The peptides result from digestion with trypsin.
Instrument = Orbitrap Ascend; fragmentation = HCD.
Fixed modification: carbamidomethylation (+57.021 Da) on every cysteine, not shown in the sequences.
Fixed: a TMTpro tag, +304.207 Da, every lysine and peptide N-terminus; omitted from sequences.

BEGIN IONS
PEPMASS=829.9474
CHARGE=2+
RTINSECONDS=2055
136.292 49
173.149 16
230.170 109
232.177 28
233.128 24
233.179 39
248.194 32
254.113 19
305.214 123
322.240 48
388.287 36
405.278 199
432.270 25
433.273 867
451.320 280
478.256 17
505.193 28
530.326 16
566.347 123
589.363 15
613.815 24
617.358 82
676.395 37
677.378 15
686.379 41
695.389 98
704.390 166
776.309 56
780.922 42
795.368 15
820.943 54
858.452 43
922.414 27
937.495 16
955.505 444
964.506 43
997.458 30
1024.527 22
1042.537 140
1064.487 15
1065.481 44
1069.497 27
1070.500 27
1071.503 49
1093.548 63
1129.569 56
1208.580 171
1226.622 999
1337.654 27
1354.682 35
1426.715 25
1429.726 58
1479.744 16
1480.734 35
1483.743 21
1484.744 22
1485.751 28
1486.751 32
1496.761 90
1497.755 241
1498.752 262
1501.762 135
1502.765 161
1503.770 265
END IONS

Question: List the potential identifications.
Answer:
* QPSSPYEDK [near certain, 99%]

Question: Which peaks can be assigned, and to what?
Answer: 1226.622 y8, 433.273 b1, 955.505 y5, 451.320 y1, 405.278 a1, 1208.580 b8, 704.390 b4, 1042.537 y6, 305.214 cleaved tag, 566.347 y2, 695.389 y3, 617.358 b3, 1093.548 b7, 1129.569 y7, 820.943 p-H2O^2, 858.452 y4, 964.506 b6, 686.379 b4-H2O, 676.395 a4, 505.193 PYED internal, 613.815 y8^2, 1024.527 y6-H2O, 478.256 y5^2, 937.495 y5-H2O, 530.326 b2, 589.363 a3, 677.378 y3-H2O

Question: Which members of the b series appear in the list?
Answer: b1, b2, b3, b4, b6, b7 and b8.

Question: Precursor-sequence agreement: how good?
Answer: We calculate m/z 829.9477, so the error is -0.4 ppm.

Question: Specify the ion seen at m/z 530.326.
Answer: At m/z 530.326 the ion is b2, which denotes the first 2 residues (QP), charge 1+.